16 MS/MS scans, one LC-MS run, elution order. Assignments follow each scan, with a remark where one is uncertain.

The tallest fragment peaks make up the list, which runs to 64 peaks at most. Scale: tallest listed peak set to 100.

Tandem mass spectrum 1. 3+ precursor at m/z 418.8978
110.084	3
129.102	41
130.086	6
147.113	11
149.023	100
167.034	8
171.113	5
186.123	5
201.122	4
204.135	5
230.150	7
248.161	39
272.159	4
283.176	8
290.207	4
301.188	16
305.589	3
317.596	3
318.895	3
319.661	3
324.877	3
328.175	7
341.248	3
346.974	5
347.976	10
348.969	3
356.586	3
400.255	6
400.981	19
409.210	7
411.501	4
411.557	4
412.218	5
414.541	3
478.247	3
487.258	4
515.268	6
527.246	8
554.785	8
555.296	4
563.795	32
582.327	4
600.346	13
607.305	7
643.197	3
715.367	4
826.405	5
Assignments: 147.113 = y1, 204.135 = y2, 301.188 = y3, 600.346 = y6, 715.367 = y7, 515.268 = y10^2, 563.795 = y11^2, 283.176 = b3, 328.175 = b6^2, 826.405 = b8, 554.785 = b11^2, 129.102 = y1-H2O, 130.086 = y1-NH3, 186.123 = y2-H2O, 478.247 = y9-NH3^2, 319.661 = b6-NH3^2, 412.218 = internal PGKE, 527.246 = internal PGKED
Potential peptides:
1. KPGKEDGNKPGK (high, 99%)
Modified residues: none; Matched intensity: 40%

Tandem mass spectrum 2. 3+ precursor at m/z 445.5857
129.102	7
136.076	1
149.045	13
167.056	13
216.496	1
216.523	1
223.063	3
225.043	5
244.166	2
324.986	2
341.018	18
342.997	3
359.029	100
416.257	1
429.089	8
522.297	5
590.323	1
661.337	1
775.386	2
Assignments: 590.323 = y5, 416.257 = y7^2, 522.297 = y9^2, 129.102 = y1-H2O, 136.076 = immonium Y
Potential peptides:
1. YKPDLKEASRK (fairly high, 90%)
Modified residues: none; Matched intensity: 8%

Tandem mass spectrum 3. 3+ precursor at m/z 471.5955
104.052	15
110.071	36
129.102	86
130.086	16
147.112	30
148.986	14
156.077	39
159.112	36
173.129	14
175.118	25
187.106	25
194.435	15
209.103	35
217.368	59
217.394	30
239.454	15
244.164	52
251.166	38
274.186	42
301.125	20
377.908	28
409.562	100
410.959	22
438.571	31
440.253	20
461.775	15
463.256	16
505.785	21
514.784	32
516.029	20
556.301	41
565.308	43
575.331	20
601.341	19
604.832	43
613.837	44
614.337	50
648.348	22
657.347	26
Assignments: 175.118 = y1, 251.166 = y4^2, 514.784 = y10^2, 565.308 = y11^2, 613.837 = y12^2, 409.562 = y12^3, 657.347 = y13^2, 438.571 = y13^3, 187.106 = b2, 505.785 = y10-H2O^2, 556.301 = y11-H2O^2, 604.832 = y12-H2O^2, 648.348 = y13-H2O^2, 159.112 = a2, 614.337 = y12^2+i
Potential peptides:
1. VSPTGAAGRDGRLR (fairly high, 90%)
Modified residues: none; Matched intensity: 46%

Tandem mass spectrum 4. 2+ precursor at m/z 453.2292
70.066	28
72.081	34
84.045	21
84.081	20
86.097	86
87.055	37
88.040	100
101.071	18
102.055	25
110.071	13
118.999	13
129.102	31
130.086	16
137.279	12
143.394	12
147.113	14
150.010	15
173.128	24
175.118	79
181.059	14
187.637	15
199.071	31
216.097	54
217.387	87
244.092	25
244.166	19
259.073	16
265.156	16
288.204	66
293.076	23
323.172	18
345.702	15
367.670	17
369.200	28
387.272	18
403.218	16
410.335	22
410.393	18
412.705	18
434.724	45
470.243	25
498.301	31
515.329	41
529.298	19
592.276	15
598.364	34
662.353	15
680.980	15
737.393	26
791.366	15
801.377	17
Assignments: 175.118 = y1, 288.204 = y2, 387.272 = y3, 515.329 = y4, 662.353 = y5, 244.092 = b2, 498.301 = y4-NH3, 598.364 = y5-CH4SO, 323.172 = y5-NH3^2, 87.055 = a1, 216.097 = a2, 72.081 = immonium V, 84.045 = immonium E-H2O, 86.097 = immonium L/I, 101.071 = immonium Q, 102.055 = immonium E
Potential peptides:
1. NEM(ox)QVLR (medium, 80%)
2. something else (very low, 20%)

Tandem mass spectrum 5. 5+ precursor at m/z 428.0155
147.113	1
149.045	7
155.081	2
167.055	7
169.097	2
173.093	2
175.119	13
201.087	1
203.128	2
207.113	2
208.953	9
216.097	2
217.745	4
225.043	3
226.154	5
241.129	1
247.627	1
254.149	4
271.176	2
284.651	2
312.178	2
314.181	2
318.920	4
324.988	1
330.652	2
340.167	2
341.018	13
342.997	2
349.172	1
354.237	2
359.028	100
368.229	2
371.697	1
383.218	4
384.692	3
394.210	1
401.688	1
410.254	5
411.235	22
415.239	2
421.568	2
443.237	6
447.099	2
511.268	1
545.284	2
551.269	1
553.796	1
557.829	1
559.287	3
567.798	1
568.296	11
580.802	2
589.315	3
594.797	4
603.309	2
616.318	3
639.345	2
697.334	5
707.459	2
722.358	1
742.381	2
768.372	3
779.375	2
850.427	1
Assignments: 175.119 = y1, 312.178 = y2, 383.218 = y3, 511.268 = y4, 568.296 = y5, 284.651 = y5^2, 697.334 = y6, 349.172 = y6^2, 768.372 = y7, 384.692 = y7^2, 443.237 = b4, 567.798 = b10^2, 603.309 = b11^2, 247.627 = y4-NH3^2, 551.269 = y5-NH3, 340.167 = y6-H2O^2, 241.129 = b2-NH3, 559.287 = b10-NH3^2, 594.797 = b11-NH3^2, 415.239 = a4
Potential peptides:
1. TRANFGSRPFAYAEGQAHR (high, 99%)
Modified residues: none; Matched intensity: 22%

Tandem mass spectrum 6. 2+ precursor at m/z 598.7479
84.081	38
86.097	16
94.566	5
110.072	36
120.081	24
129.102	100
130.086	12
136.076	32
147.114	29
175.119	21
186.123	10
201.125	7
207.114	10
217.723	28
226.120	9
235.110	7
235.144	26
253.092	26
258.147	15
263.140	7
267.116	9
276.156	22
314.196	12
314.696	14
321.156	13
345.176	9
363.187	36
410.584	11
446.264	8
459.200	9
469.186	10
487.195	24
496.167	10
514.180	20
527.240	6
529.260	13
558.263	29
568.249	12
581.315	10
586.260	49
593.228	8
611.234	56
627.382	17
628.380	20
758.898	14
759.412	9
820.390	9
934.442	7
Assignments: 147.114 = y1, 276.156 = y2, 363.187 = y3, 253.092 = b2, 129.102 = y1-H2O, 130.086 = y1-NH3, 258.147 = y2-H2O, 345.176 = y3-H2O, 84.081 = immonium K-NH3, 110.072 = immonium H, 136.076 = immonium Y
Potential peptides:
1. DHPYM(ox)SSSEK (medium, 65%)
2. something else (very low, 35%)

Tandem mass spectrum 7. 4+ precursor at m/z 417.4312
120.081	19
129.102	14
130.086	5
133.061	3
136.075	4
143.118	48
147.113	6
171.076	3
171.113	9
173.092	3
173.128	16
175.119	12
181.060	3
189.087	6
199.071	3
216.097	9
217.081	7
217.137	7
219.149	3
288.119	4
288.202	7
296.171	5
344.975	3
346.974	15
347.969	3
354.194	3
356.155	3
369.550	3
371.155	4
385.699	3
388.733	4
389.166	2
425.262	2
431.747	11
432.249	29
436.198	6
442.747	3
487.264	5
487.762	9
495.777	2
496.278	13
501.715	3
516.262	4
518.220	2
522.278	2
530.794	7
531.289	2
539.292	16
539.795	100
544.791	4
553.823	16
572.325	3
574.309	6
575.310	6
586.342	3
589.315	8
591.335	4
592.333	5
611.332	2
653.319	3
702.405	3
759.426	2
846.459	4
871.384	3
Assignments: 147.113 = y1, 516.262 = y4, 653.319 = y5, 871.384 = y7, 436.198 = y7^2, 501.715 = y8^2, 217.081 = b2, 288.119 = b3, 389.166 = b4, 129.102 = y1-H2O, 130.086 = y1-NH3, 199.071 = b2-H2O, 371.155 = b4-H2O, 518.220 = b5-H2O, 189.087 = a2, 120.081 = immonium F
Potential peptides:
1. SEATFEMSMHHTMK (fairly high, 90%)
Modified residues: none; Matched intensity: 17%

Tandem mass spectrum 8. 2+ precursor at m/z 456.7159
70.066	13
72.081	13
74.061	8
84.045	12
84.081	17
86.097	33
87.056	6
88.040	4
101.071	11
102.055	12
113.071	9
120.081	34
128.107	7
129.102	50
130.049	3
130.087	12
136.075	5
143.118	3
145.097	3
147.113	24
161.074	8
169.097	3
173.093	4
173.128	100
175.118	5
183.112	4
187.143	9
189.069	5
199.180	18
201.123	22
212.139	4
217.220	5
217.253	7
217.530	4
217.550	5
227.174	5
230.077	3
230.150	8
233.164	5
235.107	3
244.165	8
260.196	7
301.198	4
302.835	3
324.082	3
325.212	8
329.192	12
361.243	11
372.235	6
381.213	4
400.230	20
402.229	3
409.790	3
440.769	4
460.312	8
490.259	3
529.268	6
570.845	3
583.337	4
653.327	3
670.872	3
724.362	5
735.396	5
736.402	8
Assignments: 175.118 = y1, 490.259 = y4, 653.327 = y5, 724.362 = y6, 189.069 = b2, 161.074 = a2, 86.097 = immonium L/I, 88.040 = immonium D, 136.075 = immonium Y
Potential peptides:
1. GMAYDLSR (fairly high, 90%)
Modified residues: none; Matched intensity: 11%
Likely interfering peptide: RTAAENDFVTLK (3+), giving 147.113 = y1, 260.196 = y2, 329.192 = b3, 361.243 = y3, 400.230 = b4, 460.312 = y4, 529.268 = b5

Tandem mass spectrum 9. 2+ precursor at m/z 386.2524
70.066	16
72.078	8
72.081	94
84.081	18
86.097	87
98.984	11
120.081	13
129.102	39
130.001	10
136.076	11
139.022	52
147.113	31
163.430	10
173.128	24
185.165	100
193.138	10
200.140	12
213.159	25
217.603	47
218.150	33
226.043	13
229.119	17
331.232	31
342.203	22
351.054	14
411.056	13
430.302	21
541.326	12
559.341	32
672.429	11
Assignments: 147.113 = y1, 218.150 = y2, 331.232 = y3, 430.302 = y4, 559.341 = y5, 672.429 = y6, 213.159 = b2, 342.203 = b3, 129.102 = y1-H2O, 200.140 = y2-H2O, 185.165 = a2, 229.119 = internal EV, 72.081 = immonium V, 84.081 = immonium K-NH3, 86.097 = immonium L/I
Potential peptides:
1. VLEVLAK (fairly high, 95%)
Modified residues: none; Matched intensity: 69%

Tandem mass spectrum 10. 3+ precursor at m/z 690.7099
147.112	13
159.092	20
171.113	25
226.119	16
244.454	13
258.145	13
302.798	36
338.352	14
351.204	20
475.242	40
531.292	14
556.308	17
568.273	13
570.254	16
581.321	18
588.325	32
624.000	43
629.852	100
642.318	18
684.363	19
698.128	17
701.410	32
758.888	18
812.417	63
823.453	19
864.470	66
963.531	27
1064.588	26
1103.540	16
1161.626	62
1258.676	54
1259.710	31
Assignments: 475.242 = y3, 588.325 = y4, 701.410 = y5, 351.204 = y5^2, 864.470 = y6, 963.531 = y7, 1064.588 = y8, 1161.626 = y9, 581.321 = y9^2, 1258.676 = y10, 629.852 = y10^2, 171.113 = b2, 556.308 = b5, 684.363 = b6, 812.417 = b7, 226.119 = internal QP, 258.145 = internal EK
Potential peptides:
1. VAEKQQQPPTVYLLHYR (high, 99%)
Modified residues: none; Matched intensity: 68%

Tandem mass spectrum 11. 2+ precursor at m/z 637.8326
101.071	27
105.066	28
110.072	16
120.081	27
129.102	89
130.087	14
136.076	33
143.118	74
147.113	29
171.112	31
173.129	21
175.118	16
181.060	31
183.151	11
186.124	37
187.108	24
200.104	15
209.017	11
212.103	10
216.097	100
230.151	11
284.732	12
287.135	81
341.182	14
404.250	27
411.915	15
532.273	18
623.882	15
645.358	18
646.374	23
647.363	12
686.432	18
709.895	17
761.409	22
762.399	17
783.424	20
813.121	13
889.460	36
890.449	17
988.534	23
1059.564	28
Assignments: 147.113 = y1, 404.250 = y4, 646.374 = y6, 761.409 = y7, 889.460 = y8, 988.534 = y9, 1059.564 = y10, 216.097 = b2, 287.135 = b3, 129.102 = y1-H2O, 130.087 = y1-NH3, 186.124 = y2-H2O, 187.108 = y2-NH3, 101.071 = immonium Q
Potential peptides:
1. SQAVQDLESLGK (high, 99%)
Modified residues: none; Matched intensity: 51%

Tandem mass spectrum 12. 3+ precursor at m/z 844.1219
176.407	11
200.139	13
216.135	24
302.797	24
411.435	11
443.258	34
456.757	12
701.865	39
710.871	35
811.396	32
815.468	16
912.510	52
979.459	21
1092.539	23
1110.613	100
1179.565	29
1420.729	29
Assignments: 443.258 = y4, 815.468 = y8, 912.510 = y9, 456.757 = y9^2, 1110.613 = y11, 216.135 = b2, 979.459 = b10, 1092.539 = b11, 1179.565 = b12, 1420.729 = b14, 710.871 = b14^2, 701.865 = b14-H2O^2
Potential peptides:
1. KSFDANGASTLSKLPTPTASLPAQK (fairly high, 90%)
Modified residues: none; Matched intensity: 82%

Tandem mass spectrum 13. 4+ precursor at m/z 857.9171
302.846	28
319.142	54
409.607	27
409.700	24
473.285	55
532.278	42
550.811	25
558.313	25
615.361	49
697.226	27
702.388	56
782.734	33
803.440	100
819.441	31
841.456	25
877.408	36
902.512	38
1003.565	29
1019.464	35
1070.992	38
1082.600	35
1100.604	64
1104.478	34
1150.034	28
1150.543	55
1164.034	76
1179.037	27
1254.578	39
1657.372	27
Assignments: 473.285 = y4, 615.361 = y6, 702.388 = y7, 803.440 = y8, 902.512 = y9, 1003.565 = y10, 1100.604 = y11, 550.811 = y11^2, 1070.992 = b20^2, 1082.600 = y11-H2O, 1019.464 = b9-H2O
Potential peptides:
1. SCSFGRRQDDLISCSVPSTTSTPTVTSAAGLQR (fairly high, 90%)
Modified residues: none; Matched intensity: 45%

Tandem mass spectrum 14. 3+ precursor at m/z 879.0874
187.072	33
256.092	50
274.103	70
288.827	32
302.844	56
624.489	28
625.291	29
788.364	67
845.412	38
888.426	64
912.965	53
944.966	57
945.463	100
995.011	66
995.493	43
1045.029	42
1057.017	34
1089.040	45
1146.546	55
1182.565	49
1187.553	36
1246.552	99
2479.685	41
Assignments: 1246.552 = y9, 788.364 = y13^2, 888.426 = y15^2, 944.966 = y16^2, 1045.029 = y18^2, 274.103 = b3, 1182.565 = y9-CH4SO, 912.965 = y16-CH4SO^2, 256.092 = b3-H2O, 945.463 = y16^2+i
Potential peptides:
1. ASDADSTVLSIGGSKPEDM(ox)LWFHR (fairly high, 90%)
Modified residues: oxidation on M19; Matched intensity: 55%

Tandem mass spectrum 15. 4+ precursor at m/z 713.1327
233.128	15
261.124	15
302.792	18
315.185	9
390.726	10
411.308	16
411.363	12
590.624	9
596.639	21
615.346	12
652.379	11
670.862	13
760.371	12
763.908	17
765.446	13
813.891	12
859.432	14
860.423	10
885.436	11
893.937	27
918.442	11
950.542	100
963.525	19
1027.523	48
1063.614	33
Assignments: 615.346 = y6, 859.432 = y8, 1027.523 = y10, 670.862 = y13^2, 763.908 = y14^2, 893.937 = y16^2, 950.542 = b9, 1063.614 = b10, 963.525 = y10-CH4SO, 885.436 = y16-NH3^2, 233.128 = internal PY-CO, 261.124 = internal PY
Potential peptides:
1. GQLGRPILDIPYWNAKPAPM(ox)PNIGSK (fairly high, 90%)
Modified residues: oxidation on M20; Matched intensity: 66%

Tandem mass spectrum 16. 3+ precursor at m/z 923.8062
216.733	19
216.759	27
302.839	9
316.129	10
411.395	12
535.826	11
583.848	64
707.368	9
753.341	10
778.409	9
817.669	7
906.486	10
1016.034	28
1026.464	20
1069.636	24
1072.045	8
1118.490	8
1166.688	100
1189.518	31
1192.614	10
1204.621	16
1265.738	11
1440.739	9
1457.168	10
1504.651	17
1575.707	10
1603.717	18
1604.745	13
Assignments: 1069.636 = y9, 1166.688 = y10, 583.848 = y10^2, 1026.464 = b9, 1189.518 = b10, 1504.651 = b12, 1603.717 = b13, 316.129 = internal WE
Potential peptides:
1. NLGYRDSGYYWEVPPSEVQLLKR (low, 60%)
2. something else (low, 40%)

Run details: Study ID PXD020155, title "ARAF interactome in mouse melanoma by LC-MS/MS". organism=Mus musculus. The sample: strain: NRAS-mutated mouse melanoma cells; material: cultured melanoma cells; medium: HAM F-12 with 10% fetal bovine serum; extract: anti-ARAF immunoprecipitation, on-bead tryptic digest. The protein sample was treated with trypsin for digestion. MS instrument: Q Exactive HF-X | fragmentation: HCD.